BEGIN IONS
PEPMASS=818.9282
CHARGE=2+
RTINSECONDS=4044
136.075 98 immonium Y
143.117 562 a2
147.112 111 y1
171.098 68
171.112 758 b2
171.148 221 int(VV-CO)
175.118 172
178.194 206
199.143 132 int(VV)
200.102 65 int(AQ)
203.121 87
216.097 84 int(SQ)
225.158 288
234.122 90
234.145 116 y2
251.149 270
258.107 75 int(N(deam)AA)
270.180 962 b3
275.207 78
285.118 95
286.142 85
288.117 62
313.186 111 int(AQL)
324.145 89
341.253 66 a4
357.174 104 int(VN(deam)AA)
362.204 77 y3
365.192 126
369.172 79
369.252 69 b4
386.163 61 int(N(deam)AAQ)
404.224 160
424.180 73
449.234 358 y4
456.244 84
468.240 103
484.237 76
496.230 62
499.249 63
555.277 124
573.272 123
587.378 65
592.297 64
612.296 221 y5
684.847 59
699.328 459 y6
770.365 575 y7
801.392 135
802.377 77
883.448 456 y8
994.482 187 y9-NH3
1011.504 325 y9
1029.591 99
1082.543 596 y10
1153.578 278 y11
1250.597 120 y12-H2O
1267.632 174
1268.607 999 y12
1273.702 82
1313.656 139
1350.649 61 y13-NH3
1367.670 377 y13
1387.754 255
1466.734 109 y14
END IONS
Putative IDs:
- AVVVN(deam)AAQLASYSQSK (high, 99%)
Modified residues: deamidation on N5 | Formula: C71H117N19O25 | Calculated mass: 1635.8468 Da | Intensity explained: 70% | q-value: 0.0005 | Species: Homo sapiens | Measured neutral mass: 1635.842 Da | Order not fixed by the main ion series: A1-V2

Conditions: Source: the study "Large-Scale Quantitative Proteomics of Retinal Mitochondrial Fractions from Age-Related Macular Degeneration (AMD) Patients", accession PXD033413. The biological material was derived from Homo sapiens. Proteins were cut into peptides with trypsin. Spectrometer: Orbitrap Fusion Lumos.